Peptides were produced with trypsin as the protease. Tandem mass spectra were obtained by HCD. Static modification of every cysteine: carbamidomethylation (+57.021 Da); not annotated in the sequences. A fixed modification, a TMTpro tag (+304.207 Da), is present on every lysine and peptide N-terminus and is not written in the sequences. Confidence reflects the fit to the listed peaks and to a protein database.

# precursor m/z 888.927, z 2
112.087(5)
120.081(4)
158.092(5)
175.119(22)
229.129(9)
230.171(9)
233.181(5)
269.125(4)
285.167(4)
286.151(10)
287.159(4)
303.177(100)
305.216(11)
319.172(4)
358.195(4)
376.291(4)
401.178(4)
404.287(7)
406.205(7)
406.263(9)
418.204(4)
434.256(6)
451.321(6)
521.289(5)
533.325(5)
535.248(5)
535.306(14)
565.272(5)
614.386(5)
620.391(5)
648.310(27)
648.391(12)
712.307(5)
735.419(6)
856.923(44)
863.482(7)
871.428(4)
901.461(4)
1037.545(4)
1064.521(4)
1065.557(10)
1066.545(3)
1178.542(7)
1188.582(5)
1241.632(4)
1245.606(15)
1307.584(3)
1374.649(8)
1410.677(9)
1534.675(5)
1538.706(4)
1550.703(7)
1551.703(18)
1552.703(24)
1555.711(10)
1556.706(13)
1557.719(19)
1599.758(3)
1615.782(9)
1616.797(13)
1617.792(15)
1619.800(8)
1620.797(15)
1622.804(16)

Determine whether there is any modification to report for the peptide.
Yes, specifically oxidation on M8.

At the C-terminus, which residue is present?
Arginine, R.

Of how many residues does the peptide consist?
The peptide has 12 residues.

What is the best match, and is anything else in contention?
TELSQSDM(+15.99)FDQR
Confidence: near certain

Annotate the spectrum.
Imm-R-NH3 112.087; Imm-F 120.081; y(1)-NH3 158.092; y(1) 175.119; y(2)-H2O 285.167; y(2)-NH3 286.151; y(2) 303.177; cleaved tag 305.216; y(3)-NH3 401.178; b(1) 406.263; y(3) 418.204; b(2) 535.306; y(4) 565.272; a(3) 620.391; y(5)-CH4SO 648.310; b(3) 648.391; y(5) 712.307; b(4) 735.419; p-CH4SO 2+ 856.923; b(5) 863.482; y(10)-CH4SO 1178.542; y(11)-CH4SO 1307.584; b(10)-CH4SO 1410.677

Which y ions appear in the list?
y1, y2, y3, y4 and y5.

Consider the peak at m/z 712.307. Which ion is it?
m/z 712.307 is identified as y(5), representing the last 5 residues (MFDQR), charge 1+.

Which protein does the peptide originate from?
Eukaryotic peptide chain release factor subunit 1 (ETF1, P62495), residues 234 to 245.